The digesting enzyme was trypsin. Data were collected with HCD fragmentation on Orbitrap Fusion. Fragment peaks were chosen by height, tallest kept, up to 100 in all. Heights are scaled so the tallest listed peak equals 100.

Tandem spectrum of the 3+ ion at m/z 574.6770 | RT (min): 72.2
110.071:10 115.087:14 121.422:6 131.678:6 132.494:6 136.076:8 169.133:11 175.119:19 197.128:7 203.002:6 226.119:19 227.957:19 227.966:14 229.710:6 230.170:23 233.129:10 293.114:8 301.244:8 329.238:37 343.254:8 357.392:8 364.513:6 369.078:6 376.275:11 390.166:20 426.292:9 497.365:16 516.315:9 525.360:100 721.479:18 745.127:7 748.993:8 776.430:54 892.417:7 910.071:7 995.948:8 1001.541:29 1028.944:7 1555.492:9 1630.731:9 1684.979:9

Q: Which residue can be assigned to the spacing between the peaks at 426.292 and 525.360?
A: Subtraction gives 99.068, which matches the residue mass of valine (V) (99.068).

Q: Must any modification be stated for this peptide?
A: Yes. The peptide carries the following: a TMT 6/10/11-plex tag on the N-terminus.

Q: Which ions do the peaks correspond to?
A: 136.076 is immonium Y, 169.133 is int PV-CO, 175.119 is y1, 197.128 is int PV, 226.119 is int PQ, 230.170 is tag ion, 293.114 is int YE, 301.244 is a1, 329.238 is b1, 390.166 is int PYE, 426.292 is b2, 497.365 is a3, 516.315 is y4, 525.360 is b3, 721.479 is b5, 776.430 is y6, 1001.541 is y8

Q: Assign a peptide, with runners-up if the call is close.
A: [TMT6plex]-VPVPVPQPYEVIR
Confidence: 99%

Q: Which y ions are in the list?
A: y1, y4, y6 and y8.

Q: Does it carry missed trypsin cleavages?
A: None were missed.